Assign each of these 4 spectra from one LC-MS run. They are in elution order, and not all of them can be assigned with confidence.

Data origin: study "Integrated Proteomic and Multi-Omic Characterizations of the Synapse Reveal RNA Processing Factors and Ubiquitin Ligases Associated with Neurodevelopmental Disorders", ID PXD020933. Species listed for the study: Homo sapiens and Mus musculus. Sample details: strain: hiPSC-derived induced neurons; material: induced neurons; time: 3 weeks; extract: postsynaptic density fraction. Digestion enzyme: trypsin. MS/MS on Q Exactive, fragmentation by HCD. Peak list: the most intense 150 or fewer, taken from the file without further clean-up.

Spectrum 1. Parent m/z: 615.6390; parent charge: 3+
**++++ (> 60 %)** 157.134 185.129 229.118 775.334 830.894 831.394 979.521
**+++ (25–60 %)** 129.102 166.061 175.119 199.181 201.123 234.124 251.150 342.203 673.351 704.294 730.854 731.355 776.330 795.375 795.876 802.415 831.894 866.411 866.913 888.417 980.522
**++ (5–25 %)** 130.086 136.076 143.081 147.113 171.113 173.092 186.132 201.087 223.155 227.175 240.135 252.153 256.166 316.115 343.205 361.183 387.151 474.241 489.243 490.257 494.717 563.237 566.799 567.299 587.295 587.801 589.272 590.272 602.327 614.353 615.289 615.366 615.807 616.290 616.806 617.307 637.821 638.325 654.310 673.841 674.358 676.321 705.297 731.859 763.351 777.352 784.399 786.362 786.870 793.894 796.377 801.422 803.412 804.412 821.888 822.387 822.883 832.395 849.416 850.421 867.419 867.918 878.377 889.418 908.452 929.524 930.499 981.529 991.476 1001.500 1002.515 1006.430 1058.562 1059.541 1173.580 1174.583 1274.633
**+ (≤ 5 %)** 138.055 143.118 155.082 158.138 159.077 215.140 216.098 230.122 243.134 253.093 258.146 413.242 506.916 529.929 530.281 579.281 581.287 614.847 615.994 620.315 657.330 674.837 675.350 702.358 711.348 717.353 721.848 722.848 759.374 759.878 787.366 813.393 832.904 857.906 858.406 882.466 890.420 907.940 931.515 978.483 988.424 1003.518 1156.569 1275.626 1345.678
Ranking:
1. LAAEDATNEKQ(+0.98)ALQGER (confidence 0.65)
2. LAAEDATN(+0.98)EKQALQGER (confidence 0.30)
Same sequence; the site is what is uncertain.
Fragment assignments, taking the likeliest candidate: 175.119 is y1 +R, 361.183 is y3 +GE, 489.243 is y4 +Q, 602.327 is y5 +L, 802.415 is y7 +Q(+0.98)A, 930.499 is y8 +K, 1059.541 is y9 +E, 530.281 is y9^2, 1173.580 is y10 +N, 587.295 is y10^2, 1274.633 is y11 +T, 637.821 is y11^2, 1345.678 is y12 +A, 730.854 is y13^2 +D, 795.375 is y14^2 +E, 830.894 is y15^2 +A, 866.411 is y16^2 +A, 185.129 is b2 +LA, 256.166 is b3 +A, 786.362 is b8, 784.399 is y7-H2O, 1156.569 is y10-NH3, 721.848 is y13-H2O^2, 821.888 is y15-H2O^2, 857.906 is y16-NH3^2, 654.310 is b7-H2O, 157.134 is a2, 316.115 is internal AED, 387.151 is internal AAED, 158.138 is a2 M+1, 186.132 is b2 M+1, 587.801 is y10^2 M+1, 638.325 is y11^2 M+1, 731.355 is y13^2 M+1, 731.859 is y13^2 M+2, 787.366 is b8 M+1, 795.876 is y14^2 M+1, 796.377 is y14^2 M+2, 803.412 is y7 M+1, 822.387 is y15-H2O^2 M+1, 822.883 is y15-H2O^2 M+2, 831.394 is y15^2 M+1, 831.894 is y15^2 M+2, 832.395 is y15^2 M+3, 858.406 is y16-NH3^2 M+1, 866.913 is y16^2 M+1, 867.419 is y16^2 M+2, 867.918 is y16^2 M+3, 1174.583 is y10 M+1, 1275.626 is y11 M+1

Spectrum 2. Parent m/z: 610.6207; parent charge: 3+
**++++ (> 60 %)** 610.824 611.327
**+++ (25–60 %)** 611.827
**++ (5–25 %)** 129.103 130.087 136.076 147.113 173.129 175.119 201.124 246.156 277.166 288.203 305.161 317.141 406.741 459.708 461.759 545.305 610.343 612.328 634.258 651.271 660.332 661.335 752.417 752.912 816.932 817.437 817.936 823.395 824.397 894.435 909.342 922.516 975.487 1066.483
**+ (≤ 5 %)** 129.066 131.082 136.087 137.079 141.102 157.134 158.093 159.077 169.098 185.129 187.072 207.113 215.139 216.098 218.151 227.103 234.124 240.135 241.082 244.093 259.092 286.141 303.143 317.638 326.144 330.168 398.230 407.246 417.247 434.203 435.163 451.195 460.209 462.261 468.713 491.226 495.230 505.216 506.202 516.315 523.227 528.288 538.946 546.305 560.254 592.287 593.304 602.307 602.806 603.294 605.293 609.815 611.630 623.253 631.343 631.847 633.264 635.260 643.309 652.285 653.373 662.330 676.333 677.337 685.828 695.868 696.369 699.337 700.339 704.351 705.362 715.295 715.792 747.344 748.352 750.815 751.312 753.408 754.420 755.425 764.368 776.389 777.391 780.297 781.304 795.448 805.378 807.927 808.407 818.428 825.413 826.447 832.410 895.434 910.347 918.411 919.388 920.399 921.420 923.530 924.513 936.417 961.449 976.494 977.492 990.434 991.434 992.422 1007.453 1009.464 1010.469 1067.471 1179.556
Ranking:
1. QAS(+27.99)HAQLGDAYDQEIR (confidence 0.85)
Modified residues: formylation on S3
Formula: C76H116N24O29
Intensity explained: 28%
Residues whose order the peaks leave open: Q1-A5
Fragment assignments: 175.119 is y1 +R, 288.203 is y2 +I, 417.247 is y3 +E, 545.305 is y4 +Q, 660.332 is y5 +D, 823.395 is y6 +Y, 894.435 is y7 +A, 1009.464 is y8 +D, 1066.483 is y9 +G, 1179.556 is y10 +L, 523.227 is b5, 326.144 is b6^2 +Q, 764.368 is b7 +L, 936.417 is b9 +GD, 468.713 is b9^2, 1007.453 is b10 +A, 158.093 is y1-NH3, 643.309 is y5-NH3, 805.378 is y6-H2O, 435.163 is b4-NH3, 505.216 is b5-H2O, 506.202 is b5-NH3, 634.258 is b6-NH3, 317.141 is b6-H2O^2, 747.344 is b7-NH3, 918.411 is b9-H2O, 919.388 is b9-NH3, 459.708 is b9-H2O^2, 990.434 is b10-NH3, 495.230 is b10-H2O^2, 159.077 is internal AS(+27.99)-CO, 187.072 is internal AS(+27.99), 216.098 is internal DQ-CO, 244.093 is internal DQ, 286.141 is internal LGD, 136.076 is immonium Y, 137.079 is immonium Y M+1, 460.209 is b9-H2O^2 M+1, 546.305 is y4 M+1, 635.260 is b6-NH3 M+1, 661.335 is y5 M+1, 748.352 is b7-NH3 M+1, 824.397 is y6 M+1, 895.434 is y7 M+1, 920.399 is b9-NH3 M+1, 991.434 is b10-NH3 M+1, 1010.469 is y8 M+1

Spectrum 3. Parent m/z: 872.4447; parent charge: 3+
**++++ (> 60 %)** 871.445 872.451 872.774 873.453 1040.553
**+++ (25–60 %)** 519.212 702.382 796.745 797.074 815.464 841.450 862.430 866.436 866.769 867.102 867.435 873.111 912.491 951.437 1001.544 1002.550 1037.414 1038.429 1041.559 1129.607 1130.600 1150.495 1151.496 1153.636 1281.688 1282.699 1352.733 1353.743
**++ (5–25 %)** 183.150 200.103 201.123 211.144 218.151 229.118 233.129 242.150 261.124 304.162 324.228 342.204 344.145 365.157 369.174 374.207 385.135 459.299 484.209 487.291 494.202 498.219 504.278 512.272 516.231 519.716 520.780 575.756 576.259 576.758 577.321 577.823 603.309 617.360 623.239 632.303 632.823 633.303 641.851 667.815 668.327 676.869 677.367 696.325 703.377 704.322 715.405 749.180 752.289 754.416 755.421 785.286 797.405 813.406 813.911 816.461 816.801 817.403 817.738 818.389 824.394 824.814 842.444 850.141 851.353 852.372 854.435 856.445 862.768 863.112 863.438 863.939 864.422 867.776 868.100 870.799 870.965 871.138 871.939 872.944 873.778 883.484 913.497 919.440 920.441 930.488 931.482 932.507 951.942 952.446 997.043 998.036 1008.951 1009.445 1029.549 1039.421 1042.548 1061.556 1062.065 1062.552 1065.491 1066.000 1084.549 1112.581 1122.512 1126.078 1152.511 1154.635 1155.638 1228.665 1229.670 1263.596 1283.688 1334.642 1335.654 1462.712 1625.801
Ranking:
1. (+26.02)-SNHEEEVADLLAQIQASHITVER (confidence 0.45)
Fragment assignments: 304.162 is y2 +ER, 504.278 is y4 +TV, 617.360 is y5 +I, 754.416 is y6 +H, 841.450 is y7 +S, 912.491 is y8 +A, 1040.553 is y9 +Q, 520.780 is y9^2, 1153.636 is y10 +I, 577.321 is y10^2, 1281.688 is y11 +Q, 1352.733 is y12 +A, 676.869 is y12^2, 932.507 is y17^2, 997.043 is y18^2 +E, 1061.556 is y19^2 +E, 1126.078 is y20^2 +E, 796.745 is y21^3 +H, 365.157 is b3 +(+26.02)-SNH, 494.202 is b4 +E, 623.239 is b5 +E, 752.289 is b6 +E, 851.353 is b7 +V, 1037.414 is b9 +AD, 519.212 is b9^2, 1150.495 is b10 +L, 575.756 is b10^2, 1263.596 is b11 +L, 632.303 is b11^2, 1334.642 is b12 +A, 667.815 is b12^2, 512.272 is y9-NH3^2, 200.103 is a2, 1122.512 is a10, 866.436 is prec-H2O^3, 201.123 is internal TV, 229.118 is internal EV, 242.150 is internal QI, 342.204 is internal DLL, 519.716 is b9^2 M+1, 576.259 is b10^2 M+1, 577.823 is y10^2 M+1, 677.367 is y12^2 M+1, 755.421 is y6 M+1, 797.074 is y21^3 M+1, 797.405 is y21^3 M+2, 866.769 is prec-H2O^3 M+1, 867.102 is prec-H2O^3 M+2, 867.435 is prec-H2O^3 M+3, 913.497 is y8 M+1, 1041.559 is y9 M+1, 1062.065 is y19^2 M+1, 1151.496 is b10 M+1, 1154.635 is y10 M+1, 1155.638 is y10 M+2, 1282.699 is y11 M+1, 1335.654 is b12 M+1, 1353.743 is y12 M+1

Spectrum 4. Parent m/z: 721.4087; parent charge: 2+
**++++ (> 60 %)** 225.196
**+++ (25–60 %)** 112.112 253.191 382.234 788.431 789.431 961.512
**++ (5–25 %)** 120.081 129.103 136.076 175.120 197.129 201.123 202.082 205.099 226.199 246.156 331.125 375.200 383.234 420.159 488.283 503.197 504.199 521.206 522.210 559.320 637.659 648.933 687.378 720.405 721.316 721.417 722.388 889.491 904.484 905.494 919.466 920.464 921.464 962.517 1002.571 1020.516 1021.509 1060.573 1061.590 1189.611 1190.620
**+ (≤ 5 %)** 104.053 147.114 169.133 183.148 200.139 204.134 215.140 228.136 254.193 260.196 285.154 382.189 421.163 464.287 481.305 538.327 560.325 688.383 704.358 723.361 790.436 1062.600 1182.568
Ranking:
1. (+26.02)-LIEVGPSGAQFLGK (confidence 0.85)
Modified residues: an acetaldehyde adduct on the N-terminus
Intensity explained: 45%
Residues whose order the peaks leave open: L1-I2, P6-Q10, F11-L12
Fragment assignments: 147.114 is y1 +K, 204.134 is y2 +G, 464.287 is y4 +FL, 904.484 is y9, 961.512 is y10 +G, 1060.573 is y11 +V, 1189.611 is y12 +E, 253.191 is b2 +(+26.02)-LI, 382.234 is b3 +E, 481.305 is b4 +V, 538.327 is b5 +G, 129.103 is y1-H2O, 112.112 is a1, 225.196 is a2, 120.081 is immonium F, 226.199 is a2 M+1, 254.193 is b2 M+1, 383.234 is b3 M+1, 905.494 is y9 M+1, 962.517 is y10 M+1, 1190.620 is y12 M+1